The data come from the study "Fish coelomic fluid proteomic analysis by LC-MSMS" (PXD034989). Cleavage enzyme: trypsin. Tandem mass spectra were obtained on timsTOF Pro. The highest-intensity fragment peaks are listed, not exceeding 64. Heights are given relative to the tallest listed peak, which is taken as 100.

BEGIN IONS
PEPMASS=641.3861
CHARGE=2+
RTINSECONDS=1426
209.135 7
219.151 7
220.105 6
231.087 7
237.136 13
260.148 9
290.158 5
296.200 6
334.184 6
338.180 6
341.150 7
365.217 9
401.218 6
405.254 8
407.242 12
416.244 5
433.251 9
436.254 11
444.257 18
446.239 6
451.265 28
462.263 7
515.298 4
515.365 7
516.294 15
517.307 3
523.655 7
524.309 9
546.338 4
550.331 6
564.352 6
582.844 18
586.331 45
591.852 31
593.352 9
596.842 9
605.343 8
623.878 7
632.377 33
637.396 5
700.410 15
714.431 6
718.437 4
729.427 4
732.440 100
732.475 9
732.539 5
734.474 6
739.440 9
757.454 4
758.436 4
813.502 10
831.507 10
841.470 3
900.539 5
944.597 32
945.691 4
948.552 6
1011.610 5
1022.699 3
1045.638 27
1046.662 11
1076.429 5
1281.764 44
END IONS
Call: VHTIVPAKFAAK (high, 99%)
PTMs: none
Molecular formula: C61H100N16O14
Monoisotopic mass: 1280.7605 Da
Mass error: -2.2 ppm
Bonds covered: 7 of 11
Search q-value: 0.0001
Neutral mass: 1280.758 Da
Assignments: 732.440 (y7), 586.331 (PAKFAA internal), 1281.764 (prec), 632.377 (prec-H2O++), 944.597 (y9), 591.852 (y11++), 451.265 (b4), 1045.638 (y10), 582.844 (y11-H2O++), 444.257 (PAKF internal), 700.410 (b7-H2O), 237.136 (b2), 436.254 (y4), 831.507 (y8), 433.251 (b4-H2O), 524.309 (b10-NH3++), 550.331 (b5), 338.180 (b3), 564.352 (y5), 515.298 (PAKFA internal)